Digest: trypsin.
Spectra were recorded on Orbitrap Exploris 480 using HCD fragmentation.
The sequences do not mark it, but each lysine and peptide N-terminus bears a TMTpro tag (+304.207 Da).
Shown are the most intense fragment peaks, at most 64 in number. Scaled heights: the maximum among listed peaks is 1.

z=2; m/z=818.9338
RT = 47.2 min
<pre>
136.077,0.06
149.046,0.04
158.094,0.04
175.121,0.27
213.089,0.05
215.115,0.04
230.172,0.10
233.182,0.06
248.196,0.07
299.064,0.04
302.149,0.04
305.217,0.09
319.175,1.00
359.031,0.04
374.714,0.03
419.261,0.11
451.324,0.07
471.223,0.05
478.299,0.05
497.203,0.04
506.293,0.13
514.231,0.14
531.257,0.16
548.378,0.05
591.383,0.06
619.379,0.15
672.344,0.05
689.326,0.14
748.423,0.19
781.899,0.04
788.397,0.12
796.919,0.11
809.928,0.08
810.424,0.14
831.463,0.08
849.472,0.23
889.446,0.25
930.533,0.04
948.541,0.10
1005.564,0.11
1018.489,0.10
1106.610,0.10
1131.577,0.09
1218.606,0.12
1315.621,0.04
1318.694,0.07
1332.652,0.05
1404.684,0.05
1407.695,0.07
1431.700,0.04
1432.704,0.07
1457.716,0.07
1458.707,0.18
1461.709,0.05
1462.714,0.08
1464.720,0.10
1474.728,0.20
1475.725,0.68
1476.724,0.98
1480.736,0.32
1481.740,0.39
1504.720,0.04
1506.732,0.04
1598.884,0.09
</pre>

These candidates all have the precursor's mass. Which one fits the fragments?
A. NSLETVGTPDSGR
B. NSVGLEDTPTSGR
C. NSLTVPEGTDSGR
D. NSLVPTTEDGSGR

A, that is, NSLETVGTPDSGR. Count of matched b and y ions: 18 for A, 8 for B, 10 for C and 10 for D.

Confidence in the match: 99%
Peaks accounted for: [(158.09, "y1-17"), (175.12, "y1"), (213.09, "int(PD)"), (215.12, "y2-17"), (302.15, "y3-17"), (305.22, "whole tag"), (319.18, "y3"), (419.26, "b1"), (478.30, "a2"), (506.29, "b2"), (514.23, "y5-17"), (531.26, "y5"), (591.38, "a3"), (619.38, "b3"), (689.33, "y7"), (748.42, "b4"), (788.40, "y8"), (809.93, "precursor-18(2+)"), (810.42, "precursor-17(2+)"), (831.46, "b5-18"), (849.47, "b5"), (889.45, "y9"), (930.53, "b6-18"), (948.54, "b6"), (1005.56, "b7"), (1018.49, "y10"), (1106.61, "b8"), (1131.58, "y11"), (1218.61, "y12"), (1318.69, "b10")]